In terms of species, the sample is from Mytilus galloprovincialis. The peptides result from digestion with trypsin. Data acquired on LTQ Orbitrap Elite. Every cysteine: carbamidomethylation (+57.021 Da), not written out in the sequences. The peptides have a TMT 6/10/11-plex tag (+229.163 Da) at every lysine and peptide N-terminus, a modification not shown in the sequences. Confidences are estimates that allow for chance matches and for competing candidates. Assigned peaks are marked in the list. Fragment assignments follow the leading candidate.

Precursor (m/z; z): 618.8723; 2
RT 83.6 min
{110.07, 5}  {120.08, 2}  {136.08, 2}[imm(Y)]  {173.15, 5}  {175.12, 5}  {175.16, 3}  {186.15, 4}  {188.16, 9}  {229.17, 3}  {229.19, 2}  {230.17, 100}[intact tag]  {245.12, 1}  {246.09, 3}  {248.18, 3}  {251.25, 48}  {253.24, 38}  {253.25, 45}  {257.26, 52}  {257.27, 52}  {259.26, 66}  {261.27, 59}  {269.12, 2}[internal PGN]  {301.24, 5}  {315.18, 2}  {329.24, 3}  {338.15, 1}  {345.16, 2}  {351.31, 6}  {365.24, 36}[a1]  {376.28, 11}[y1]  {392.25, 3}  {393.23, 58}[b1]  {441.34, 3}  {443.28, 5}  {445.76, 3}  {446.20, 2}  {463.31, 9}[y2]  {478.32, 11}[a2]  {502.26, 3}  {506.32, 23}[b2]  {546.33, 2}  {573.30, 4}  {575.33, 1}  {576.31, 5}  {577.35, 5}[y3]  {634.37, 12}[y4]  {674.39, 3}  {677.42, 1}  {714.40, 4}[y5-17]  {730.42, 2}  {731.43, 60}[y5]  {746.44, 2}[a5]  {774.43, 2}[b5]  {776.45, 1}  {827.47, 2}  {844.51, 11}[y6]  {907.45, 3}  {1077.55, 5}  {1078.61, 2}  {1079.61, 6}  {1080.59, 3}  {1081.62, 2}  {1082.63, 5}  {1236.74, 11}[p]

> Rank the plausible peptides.
YLPGNSK, near certain, 99%